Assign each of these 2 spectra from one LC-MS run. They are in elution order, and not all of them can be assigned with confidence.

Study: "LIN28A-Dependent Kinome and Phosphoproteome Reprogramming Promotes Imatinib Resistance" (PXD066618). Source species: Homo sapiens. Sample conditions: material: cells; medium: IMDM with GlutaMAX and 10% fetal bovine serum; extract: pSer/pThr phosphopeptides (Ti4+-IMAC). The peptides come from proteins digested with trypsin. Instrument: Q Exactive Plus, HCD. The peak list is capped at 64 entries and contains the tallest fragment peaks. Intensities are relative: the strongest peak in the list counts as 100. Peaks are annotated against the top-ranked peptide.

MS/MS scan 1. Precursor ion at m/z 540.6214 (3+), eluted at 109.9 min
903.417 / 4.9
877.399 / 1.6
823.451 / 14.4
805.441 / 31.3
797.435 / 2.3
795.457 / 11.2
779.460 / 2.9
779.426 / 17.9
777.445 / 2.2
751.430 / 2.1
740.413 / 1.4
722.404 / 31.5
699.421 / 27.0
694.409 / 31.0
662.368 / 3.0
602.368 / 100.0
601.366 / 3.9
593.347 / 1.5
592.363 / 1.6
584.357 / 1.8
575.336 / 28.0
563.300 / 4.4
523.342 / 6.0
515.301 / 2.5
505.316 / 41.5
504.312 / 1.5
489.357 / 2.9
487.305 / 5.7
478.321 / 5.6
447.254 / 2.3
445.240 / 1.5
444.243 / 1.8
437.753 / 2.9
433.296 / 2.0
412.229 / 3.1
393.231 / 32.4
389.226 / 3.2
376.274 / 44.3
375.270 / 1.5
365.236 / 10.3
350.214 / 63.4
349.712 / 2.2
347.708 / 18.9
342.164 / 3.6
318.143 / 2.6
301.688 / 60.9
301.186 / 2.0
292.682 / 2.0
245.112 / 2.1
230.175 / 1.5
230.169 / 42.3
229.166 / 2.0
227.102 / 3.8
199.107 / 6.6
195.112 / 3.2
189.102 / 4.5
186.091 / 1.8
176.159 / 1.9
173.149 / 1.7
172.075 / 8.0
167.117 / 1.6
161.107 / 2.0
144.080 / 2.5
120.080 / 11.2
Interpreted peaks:
376.274 → y1 +K[TMT6plex]
505.316 → y2 +E
602.368 → y3 +P
301.688 → y3^2
699.421 → y4 +P
350.214 → y4^2
393.231 → b1 +[TMT6plex]-Y
593.347 → b3 +LS
740.413 → b4 +F
487.305 → y2-H2O
584.357 → y3-H2O
292.682 → y3-H2O^2
575.336 → b3-H2O
722.404 → b4-H2O
823.451 → b5-H3PO4
903.417 → b5-H2O
365.236 → a1
478.321 → a2
167.117 → int(PP-CO)
195.112 → int(PP)
199.107 → int(PE-CO)
227.102 → int(PE)
120.080 → imm(F)
230.169 → intact tag
Proposed peptides:
1) [TMT6plex]-YLSFT[Phospho]PPEK[TMT6plex], 65%
2) [TMT6plex]-YLS[Phospho]FTPPEK[TMT6plex], 35%
Same sequence; the site is what is uncertain.

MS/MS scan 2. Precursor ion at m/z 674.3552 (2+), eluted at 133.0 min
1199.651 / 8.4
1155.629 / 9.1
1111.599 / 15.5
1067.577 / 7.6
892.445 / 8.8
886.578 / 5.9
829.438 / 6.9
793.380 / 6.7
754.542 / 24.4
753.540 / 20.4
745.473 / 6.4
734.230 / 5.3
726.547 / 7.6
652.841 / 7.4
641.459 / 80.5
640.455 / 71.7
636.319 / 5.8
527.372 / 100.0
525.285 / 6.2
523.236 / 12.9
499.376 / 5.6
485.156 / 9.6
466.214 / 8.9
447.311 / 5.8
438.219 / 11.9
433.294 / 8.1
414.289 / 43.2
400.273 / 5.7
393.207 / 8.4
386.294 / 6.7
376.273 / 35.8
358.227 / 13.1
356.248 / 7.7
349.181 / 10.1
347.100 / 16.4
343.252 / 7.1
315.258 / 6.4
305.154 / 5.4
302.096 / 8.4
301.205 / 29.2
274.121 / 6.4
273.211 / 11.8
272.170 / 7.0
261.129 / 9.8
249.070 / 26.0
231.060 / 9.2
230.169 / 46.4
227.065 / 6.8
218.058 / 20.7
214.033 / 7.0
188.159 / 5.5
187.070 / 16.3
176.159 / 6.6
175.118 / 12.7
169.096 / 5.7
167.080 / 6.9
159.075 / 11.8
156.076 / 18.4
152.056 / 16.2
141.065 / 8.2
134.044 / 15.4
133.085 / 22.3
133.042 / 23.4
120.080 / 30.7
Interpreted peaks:
134.044 → y1 +D
249.070 → y2 +D
301.205 → b1 +[TMT6plex]-A
414.289 → b2 +L
527.372 → b3 +L
640.455 → b4 +L
753.540 → b5 +L
231.060 → y2-H2O
273.211 → a1
386.294 → a2
499.376 → a3
302.096 → int(GED)
347.100 → int(C[Carbamidomethyl]GE)
133.042 → imm(C(cam))
230.169 → intact tag
Proposed peptides:
1) [TMT6plex]-ALLLLC[Carbamidomethyl]GEDD, 90%